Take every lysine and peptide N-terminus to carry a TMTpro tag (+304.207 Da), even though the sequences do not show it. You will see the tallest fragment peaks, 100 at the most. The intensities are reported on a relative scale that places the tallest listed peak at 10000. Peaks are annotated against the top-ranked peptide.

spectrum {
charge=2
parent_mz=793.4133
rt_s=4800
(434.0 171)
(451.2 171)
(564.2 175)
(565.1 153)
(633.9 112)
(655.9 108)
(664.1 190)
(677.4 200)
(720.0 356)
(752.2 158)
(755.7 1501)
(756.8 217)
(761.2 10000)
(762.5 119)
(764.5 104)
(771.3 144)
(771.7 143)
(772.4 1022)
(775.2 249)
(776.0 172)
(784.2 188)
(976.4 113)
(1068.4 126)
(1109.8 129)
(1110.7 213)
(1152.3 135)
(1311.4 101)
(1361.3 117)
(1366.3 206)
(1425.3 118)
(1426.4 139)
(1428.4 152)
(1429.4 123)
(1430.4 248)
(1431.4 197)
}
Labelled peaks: nothing assigned
Suggested sequence: EAESTFVVM[+15.9949]PR
Estimated confidence: 90%
Elemental formula: C63[13C]7H113N15[15N]2O22S
Mass error: -1.4 ppm
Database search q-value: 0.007
Neutral mass: 1584.812 Da
Order not fixed by the main ion series: E1-R11

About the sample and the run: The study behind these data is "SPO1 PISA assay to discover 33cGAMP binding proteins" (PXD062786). Sample from Bacillus phage SPO1. Sample details: material: phage-infected cell lysate; extract: soluble protein after heat treatment (PISA); multiplexed conditions: buffer control, 3′3′-cGAMP 200 µM, 3′3′-cGG 200 µM; heat gradient 48–58 °C. The proteins underwent trypsin digestion. Spectra were acquired by CID fragmentation; the instrument was Orbitrap Eclipse. Fragment tolerance: 0.5 m/z.